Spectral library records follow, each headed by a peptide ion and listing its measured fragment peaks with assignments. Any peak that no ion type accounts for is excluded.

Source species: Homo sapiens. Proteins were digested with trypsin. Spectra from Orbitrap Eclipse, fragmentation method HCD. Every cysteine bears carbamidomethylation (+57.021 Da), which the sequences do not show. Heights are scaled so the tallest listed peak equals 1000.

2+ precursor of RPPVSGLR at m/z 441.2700
175.12,517 <y1>;
432.26,735 <y4>;
432.76,1000 <p-17^2>;
513.32,226 <y5-18>;
610.37,318 <y6-18>;
628.38,680 <y6>;
707.42,185 <b7>;
725.44,694 <y7>
Chance of being right: 0.98

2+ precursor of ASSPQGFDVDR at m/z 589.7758
120.08,33 <Imm-F>;
131.08,31 <a2>;
141.06,34 <b2-18>;
157.10,55 <internal SP-28>;
159.07,38 <b2>;
175.12,248 <y1>;
185.09,51 <internal SP>;
198.12,43 <internal PQ-28>;
226.12,188 <internal PQ>;
228.10,158 <b3-18>;
273.12,32 <y2-17>;
290.14,59 <y2>;
320.12,31 <internal GFD>;
389.21,209 <y3>;
409.69,58 <y7-18^2>;
458.71,127 <y8-17^2>;
467.22,1000 <y8^2>;
501.73,273 <y9-18^2>;
504.24,139 <y4>;
510.74,278 <y9^2>;
545.24,32 <internal PQGFD>;
581.26,46 <p-17^2>;
651.31,104 <y5>;
708.33,792 <y6>;
818.38,46 <y7-18>;
819.36,234 <y7-17>;
836.39,258 <y7>;
871.39,33 <b9-18>;
933.44,451 <y8>;
1020.47,77 <y9>
Chance of being right: 0.99

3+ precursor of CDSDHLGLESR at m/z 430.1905
133.04,194 <a1>;
158.09,173 <y1-17>;
175.12,424 <y1>;
262.15,556 <y2>;
391.19,266 <y3>;
504.27,154 <y4>;
507.25,132 <y9^2>;
561.30,1000 <y5>;
564.77,185 <y10^2>
Chance of being right: 0.99